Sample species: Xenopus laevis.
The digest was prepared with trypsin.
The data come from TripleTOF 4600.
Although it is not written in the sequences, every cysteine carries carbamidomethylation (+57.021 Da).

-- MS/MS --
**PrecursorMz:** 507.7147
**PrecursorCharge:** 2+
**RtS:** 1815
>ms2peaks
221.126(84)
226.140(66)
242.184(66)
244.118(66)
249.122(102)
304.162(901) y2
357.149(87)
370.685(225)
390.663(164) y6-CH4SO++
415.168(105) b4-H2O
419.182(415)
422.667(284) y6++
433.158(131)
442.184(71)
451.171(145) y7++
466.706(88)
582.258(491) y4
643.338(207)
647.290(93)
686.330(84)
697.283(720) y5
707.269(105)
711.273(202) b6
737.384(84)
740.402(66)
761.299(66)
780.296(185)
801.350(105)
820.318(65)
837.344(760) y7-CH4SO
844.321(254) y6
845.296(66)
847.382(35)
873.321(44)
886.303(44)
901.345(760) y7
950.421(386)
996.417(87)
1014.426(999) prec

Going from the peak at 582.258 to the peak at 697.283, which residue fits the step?
The separation is 115.025, consistent with aspartate (D) at residue mass 115.027.

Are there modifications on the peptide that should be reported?
Yes, the peptide is modified: oxidation on M3.

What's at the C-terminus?
R = arginine.

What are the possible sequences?
LGM[Oxidation]DYDER
Posterior probability: 99%